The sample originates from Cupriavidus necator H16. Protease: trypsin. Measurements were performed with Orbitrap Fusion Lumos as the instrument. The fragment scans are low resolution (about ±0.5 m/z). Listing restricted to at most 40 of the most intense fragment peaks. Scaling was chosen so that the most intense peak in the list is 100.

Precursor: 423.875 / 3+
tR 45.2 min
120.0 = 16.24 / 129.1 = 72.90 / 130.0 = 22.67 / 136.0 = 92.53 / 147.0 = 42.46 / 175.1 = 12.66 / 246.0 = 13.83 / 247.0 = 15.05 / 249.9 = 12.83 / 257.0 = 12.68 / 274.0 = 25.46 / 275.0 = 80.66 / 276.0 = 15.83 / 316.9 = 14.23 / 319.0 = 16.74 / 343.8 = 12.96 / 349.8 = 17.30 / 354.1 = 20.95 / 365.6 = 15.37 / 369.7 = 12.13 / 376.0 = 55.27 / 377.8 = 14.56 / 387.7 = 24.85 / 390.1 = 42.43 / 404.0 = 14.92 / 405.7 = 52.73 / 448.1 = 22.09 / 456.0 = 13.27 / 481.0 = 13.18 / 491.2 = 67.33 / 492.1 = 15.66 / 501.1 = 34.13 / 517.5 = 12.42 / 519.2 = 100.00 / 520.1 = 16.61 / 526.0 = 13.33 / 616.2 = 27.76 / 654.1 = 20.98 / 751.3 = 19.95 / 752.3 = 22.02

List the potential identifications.
* AGKFDPYTDGAK	almost certain

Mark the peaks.
| m/z | ion |
|---|---|
| 120.0 | imm F |
| 129.1 | b2 or b3^2 |
| 136.0 | imm Y |
| 147.0 | y1 |
| 257.0 | b3 |
| 275.0 | y3 |
| 376.0 | y7^2 |
| 390.1 | y4 |
| 491.2 | y5 |
| 492.1 | y5 iso1 |
| 501.1 | b5-18 |
| 519.2 | b5 |
| 520.1 | b5 iso1 |
| 616.2 | b6 |
| 654.1 | y6 |
| 751.3 | y7 |

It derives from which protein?
Uncharacterized protein (H16_A1359, Q0KBX4), residues 86 to 97.